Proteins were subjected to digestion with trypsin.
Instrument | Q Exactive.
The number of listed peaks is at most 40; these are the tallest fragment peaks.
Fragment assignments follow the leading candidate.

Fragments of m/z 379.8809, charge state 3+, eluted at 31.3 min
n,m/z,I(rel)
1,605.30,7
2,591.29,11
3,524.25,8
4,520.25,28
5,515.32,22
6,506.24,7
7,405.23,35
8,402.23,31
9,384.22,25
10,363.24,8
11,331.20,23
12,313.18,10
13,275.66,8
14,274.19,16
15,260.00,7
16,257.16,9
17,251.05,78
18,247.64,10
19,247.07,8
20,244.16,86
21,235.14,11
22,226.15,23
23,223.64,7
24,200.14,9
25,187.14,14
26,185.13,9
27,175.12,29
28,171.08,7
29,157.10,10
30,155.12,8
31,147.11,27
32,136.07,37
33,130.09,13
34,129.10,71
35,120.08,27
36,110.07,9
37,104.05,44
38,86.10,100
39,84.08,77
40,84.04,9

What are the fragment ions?
y1 +K = 147.11 | y2 +P = 244.16 | y3 +S = 331.20 | y4 +A = 402.23 | y5 +L = 515.32 | y1-H2O = 129.10 | y1-NH3 = 130.09 | y2-H2O = 226.15 | y3-H2O = 313.18 | y3-H2O++ = 157.10 | y4-H2O = 384.22 | b5-H2O = 605.30 | internal LA = 185.13 | imm K-NH3 = 84.08 | imm L/I = 86.10 | imm M = 104.05 | imm Y = 136.07

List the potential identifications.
{"MKYVTLASPK": "98%"}

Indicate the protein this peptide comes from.
DUF1844 domain-containing protein (NITMOv2_1111, A0A0K2GAC3), residues 122 to 131.